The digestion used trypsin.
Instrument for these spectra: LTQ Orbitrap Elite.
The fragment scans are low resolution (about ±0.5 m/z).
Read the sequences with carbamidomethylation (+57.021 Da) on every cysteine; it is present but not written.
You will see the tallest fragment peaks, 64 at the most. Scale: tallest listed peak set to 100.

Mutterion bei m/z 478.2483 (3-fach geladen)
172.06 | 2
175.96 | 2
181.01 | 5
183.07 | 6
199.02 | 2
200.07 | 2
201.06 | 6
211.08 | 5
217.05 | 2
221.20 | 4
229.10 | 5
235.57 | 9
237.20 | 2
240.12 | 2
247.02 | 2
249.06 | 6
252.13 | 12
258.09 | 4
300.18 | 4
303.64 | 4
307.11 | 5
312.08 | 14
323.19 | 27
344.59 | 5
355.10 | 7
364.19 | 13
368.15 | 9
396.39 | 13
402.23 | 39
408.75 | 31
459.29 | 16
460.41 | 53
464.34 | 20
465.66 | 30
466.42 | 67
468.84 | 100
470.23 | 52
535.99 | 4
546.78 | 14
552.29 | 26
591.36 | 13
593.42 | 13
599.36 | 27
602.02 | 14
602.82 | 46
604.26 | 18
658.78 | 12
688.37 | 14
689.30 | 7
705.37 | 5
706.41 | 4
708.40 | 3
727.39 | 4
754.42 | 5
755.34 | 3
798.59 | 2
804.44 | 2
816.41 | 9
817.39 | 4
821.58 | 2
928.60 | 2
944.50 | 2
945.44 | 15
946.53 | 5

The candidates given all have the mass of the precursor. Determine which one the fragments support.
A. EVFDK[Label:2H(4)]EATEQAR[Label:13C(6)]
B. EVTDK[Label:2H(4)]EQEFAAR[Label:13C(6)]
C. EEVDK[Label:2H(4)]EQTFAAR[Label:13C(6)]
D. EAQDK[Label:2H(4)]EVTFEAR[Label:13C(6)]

The answer is B, EVTDK[Label:2H(4)]EQEFAAR[Label:13C(6)]. The b and y ions that match come to 6 for A, 14 for B, 8 for C and 7 for D.

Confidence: 99%
Fragment annotation: 470.23 (y4) | 602.82 (y10^2+) | 402.23 (y10^3+) | 408.75 (b7-H2O^2+) | 599.36 (y5) | 323.19 (y3) | 552.29 (y9^2+) | 945.44 (b8-H2O) | 546.78 (b9-H2O^2+) | 688.37 (b6-H2O) | 312.08 (b3-H2O) | 591.36 (b10^2+) | 364.19 (y6^2+) | 252.13 (y2) | 816.41 (b7-H2O) | 235.57 (y4^2+) | 201.06 (a2) | 181.01 (y1) | 211.08 (b2-H2O) | 229.10 (b2) | 946.53 (b8-H2O iso1) | 300.18 (y5^2+) | 727.39 (y6)